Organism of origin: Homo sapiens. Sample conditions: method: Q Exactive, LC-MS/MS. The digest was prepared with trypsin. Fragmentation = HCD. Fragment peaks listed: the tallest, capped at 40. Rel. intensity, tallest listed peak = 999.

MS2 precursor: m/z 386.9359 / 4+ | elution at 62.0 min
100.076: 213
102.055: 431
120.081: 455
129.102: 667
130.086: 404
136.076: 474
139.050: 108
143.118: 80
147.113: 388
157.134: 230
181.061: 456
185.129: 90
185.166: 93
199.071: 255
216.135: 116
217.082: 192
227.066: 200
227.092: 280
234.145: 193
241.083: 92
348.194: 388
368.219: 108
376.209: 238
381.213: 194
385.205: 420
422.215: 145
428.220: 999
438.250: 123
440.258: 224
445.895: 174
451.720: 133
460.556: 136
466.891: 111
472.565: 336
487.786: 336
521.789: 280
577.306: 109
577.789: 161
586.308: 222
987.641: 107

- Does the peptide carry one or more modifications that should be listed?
  No, none.

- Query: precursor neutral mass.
  1543.714 Da, from (m/z − 1.00728) × 4.

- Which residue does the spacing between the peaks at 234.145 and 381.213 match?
  Gap 147.068: phenylalanine (F), residue mass 147.068.

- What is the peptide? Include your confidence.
  EDEEYKRVDFSK (99%)

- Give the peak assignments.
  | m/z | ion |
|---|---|
| 147.113 | y1 |
| 234.145 | y2 |
| 381.213 | y3 |
| 376.209 | y6^2+ |
| 440.258 | y7^2+ |
| 521.789 | y8^2+ |
| 348.194 | y8^3+ |
| 586.308 | y9^2+ |
| 472.565 | y11^3+ |
| 129.102 | y1-H2O |
| 130.086 | y1-NH3 |
| 216.135 | y2-H2O |
| 227.066 | b2-H2O |
| 102.055 | a1 |
| 217.082 | a2 |
| 577.306 | int(EYKR) |
| 120.081 | imm. F |
| 136.076 | imm. Y |

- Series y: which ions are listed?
  y1, y2, y3, y6, y7, y8, y9 and y11.